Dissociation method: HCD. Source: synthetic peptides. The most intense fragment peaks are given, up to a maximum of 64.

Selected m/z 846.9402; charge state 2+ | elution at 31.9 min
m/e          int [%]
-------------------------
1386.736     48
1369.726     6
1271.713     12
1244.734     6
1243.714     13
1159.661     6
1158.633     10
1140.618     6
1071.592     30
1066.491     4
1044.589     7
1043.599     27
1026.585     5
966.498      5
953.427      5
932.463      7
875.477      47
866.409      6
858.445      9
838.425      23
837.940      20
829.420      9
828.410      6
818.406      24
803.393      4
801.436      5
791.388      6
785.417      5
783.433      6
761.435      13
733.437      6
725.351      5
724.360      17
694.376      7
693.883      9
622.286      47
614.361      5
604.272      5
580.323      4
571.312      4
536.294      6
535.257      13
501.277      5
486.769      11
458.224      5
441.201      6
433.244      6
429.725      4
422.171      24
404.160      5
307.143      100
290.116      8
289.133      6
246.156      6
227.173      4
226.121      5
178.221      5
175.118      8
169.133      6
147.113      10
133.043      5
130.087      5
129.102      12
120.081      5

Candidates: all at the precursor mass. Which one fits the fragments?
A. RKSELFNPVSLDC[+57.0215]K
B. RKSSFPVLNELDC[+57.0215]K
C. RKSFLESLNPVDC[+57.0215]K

A fits best. Count of matched b and y ions: 18 for A, 8 for B and 8 for C.

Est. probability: 99%
Annotation: 120.08 = imm F | 129.10 = y1-H2O | 130.09 = y1-NH3 | 133.04 = imm C(cam) | 147.11 = y1 | 289.13 = y2-H2O | 290.12 = y2-NH3 | 307.14 = y2 | 404.16 = y3-H2O | 422.17 = y3 | 429.73 = b7-NH3(2+) | 458.22 = y8-NH3(2+) | 486.77 = b8(2+) | 501.28 = b4 | 535.26 = y4 | 536.29 = b9(2+) | 571.31 = b10-NH3(2+) | 604.27 = y5-H2O | 614.36 = b5 | 622.29 = y5 | 693.88 = b12(2+) | 733.44 = a6 | 761.44 = b6 | 818.41 = y7 | 837.94 = prec-H2O(2+) | 838.43 = prec-NH3(2+) | 858.45 = b7-NH3 | 875.48 = b7 | 932.46 = y8 | 1043.60 = a9 | 1071.59 = b9 | 1140.62 = b10-H2O | 1158.63 = b10 | 1243.71 = a11 | 1271.71 = b11 | 1369.73 = b12-NH3 | 1386.74 = b12